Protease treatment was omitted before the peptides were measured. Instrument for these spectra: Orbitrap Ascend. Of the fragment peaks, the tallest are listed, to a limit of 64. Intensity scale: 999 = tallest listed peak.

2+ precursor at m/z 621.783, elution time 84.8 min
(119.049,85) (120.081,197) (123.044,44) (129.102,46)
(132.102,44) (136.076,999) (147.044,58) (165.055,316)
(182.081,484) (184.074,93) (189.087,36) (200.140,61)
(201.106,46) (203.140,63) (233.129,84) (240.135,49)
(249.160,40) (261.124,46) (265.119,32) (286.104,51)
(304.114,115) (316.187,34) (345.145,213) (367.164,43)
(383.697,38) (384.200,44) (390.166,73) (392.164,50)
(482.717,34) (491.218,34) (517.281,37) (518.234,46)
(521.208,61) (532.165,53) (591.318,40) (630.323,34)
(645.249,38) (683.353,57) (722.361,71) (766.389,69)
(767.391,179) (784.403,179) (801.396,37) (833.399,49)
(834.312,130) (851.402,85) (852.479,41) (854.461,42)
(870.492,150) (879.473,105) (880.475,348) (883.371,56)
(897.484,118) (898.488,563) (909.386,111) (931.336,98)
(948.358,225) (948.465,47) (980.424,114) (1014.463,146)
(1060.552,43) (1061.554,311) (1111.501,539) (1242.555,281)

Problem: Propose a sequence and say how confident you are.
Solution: MPYEMKEMAL [secure, 99%]

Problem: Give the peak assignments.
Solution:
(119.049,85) [none] (120.081,197) [none] (123.044,44) [none] (129.102,46) [none]
(132.102,44) [y1] (136.076,999) [imm Y] (147.044,58) [none] (165.055,316) [none]
(182.081,484) [none] (184.074,93) [none] (189.087,36) [none] (200.140,61) [none]
(201.106,46) [a2] (203.140,63) [y2] (233.129,84) [none] (240.135,49) [none]
(249.160,40) [none] (261.124,46) [none] (265.119,32) [none] (286.104,51) [none]
(304.114,115) [none] (316.187,34) [none] (345.145,213) [none] (367.164,43) [none]
(383.697,38) [none] (384.200,44) [none] (390.166,73) [int(PYE)] (392.164,50) [b3]
(482.717,34) [none] (491.218,34) [none] (517.281,37) [none] (518.234,46) [none]
(521.208,61) [b4] (532.165,53) [none] (591.318,40) [y5] (630.323,34) [none]
(645.249,38) [none] (683.353,57) [none] (722.361,71) [y6] (766.389,69) [none]
(767.391,179) [none] (784.403,179) [none] (801.396,37) [none] (833.399,49) [y7-18]
(834.312,130) [none] (851.402,85) [y7] (852.479,41) [none] (854.461,42) [none]
(870.492,150) [none] (879.473,105) [none] (880.475,348) [none] (883.371,56) [none]
(897.484,118) [none] (898.488,563) [none] (909.386,111) [b7] (931.336,98) [none]
(948.358,225) [none] (948.465,47) [none] (980.424,114) [none] (1014.463,146) [y8]
(1060.552,43) [none] (1061.554,311) [none] (1111.501,539) [none] (1242.555,281) [precursor]

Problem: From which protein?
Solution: Golgi-specific brefeldin A-resistance guanine nucleotide exchange factor 1 (GBF1, Q92538), residues 514 to 523.

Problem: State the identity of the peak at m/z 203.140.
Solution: That's y2 at m/z 203.140, in other words the last 2 residues (AL), charge 1+.

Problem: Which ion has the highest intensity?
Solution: It is imm Y at m/z 136.076: the immonium ion of tyrosine.

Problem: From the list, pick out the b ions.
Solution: b3, b4 and b7.